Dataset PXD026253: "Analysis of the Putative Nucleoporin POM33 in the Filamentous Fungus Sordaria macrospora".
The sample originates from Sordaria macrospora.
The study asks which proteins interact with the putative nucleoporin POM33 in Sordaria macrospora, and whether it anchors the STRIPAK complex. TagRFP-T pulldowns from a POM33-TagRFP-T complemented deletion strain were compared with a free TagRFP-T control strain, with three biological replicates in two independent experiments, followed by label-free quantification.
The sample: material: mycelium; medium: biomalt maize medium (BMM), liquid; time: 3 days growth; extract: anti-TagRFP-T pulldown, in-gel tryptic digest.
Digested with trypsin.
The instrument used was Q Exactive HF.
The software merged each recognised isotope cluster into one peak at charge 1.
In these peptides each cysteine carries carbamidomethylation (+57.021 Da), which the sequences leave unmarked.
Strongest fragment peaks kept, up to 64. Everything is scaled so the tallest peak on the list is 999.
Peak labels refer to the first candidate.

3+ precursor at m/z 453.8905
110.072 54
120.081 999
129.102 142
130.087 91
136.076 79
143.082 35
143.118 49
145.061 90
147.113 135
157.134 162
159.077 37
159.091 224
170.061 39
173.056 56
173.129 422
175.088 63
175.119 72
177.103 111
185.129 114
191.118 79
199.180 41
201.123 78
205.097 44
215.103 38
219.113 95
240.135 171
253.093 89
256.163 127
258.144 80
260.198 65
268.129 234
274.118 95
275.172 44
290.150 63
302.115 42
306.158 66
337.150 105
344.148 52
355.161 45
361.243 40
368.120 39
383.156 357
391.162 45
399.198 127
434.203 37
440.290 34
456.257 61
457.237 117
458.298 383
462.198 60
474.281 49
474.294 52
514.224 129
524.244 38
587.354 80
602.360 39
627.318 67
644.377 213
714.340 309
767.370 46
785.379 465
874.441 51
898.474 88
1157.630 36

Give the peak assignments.
y1 +K 147.11
y3 +HD 399.20
y4 +D 514.22
y6 +SI 714.34
y7 +A 785.38
b2 +N[+0.9840]G 173.06
b4 +FA 391.16
b5 +A 462.20
y1-H2O 129.10
y1-NH3 130.09
y7-H2O 767.37
b3-H2O 302.12
a2 145.06
a5 434.20
internal FAA 290.15
internal DHD 368.12
imm(H) 110.07
imm(F) 120.08

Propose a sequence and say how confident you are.
N[+0.9840]GFAALASIDHDK
ID confidence: high, 98%

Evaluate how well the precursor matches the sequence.
The expected m/z is 453.8895, making the error +2.2 ppm.

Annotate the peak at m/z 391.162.
The m/z 391.162 peak is b4, meaning the first 4 residues (NGFA), charge 1+.

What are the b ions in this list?
b2, b4 and b5.

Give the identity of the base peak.
For m/z 120.081, the assignment is imm(F): the immonium ion of phenylalanine.